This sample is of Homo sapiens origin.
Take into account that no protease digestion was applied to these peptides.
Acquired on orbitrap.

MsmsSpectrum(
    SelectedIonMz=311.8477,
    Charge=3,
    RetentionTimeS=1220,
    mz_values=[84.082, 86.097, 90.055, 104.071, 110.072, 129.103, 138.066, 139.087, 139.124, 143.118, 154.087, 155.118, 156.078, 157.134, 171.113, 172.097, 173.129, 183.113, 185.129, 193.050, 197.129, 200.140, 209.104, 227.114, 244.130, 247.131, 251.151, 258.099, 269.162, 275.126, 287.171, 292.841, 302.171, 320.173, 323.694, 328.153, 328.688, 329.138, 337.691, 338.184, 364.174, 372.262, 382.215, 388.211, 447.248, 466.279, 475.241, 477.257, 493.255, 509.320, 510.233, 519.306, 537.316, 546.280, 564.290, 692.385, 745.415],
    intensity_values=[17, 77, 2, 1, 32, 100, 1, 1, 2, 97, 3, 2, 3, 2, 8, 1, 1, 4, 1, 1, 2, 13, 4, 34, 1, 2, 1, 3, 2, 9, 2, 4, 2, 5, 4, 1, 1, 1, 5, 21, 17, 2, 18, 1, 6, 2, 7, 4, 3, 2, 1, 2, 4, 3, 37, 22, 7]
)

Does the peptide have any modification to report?
No, none.

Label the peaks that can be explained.
84.082,imm. K-NH3
86.097,imm. L/I
90.055,y1
110.072,imm. H
143.118,a2
157.134,int(LA-CO)
171.113,b2
185.129,int(LA)
200.140,int(AK)
209.104,y2-H2O
227.114,y2
247.131,int(HH-CO)
251.151,int(IH)
269.162,int(AKS-H2O)
275.126,int(HH)
287.171,int(AKS)
292.841,y8+++
337.691,y6-H2O++
338.184,y6-NH3++
364.174,y3
382.215,y7++
388.211,int(IHH)
466.279,int(KSIH)
475.241,int(SIHH)
477.257,y4
546.280,y5-H2O
564.290,y5
692.385,y6
745.415,y7-H2O

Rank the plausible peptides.
GLAKSIHHA
P(correct): 99%
Other candidates: none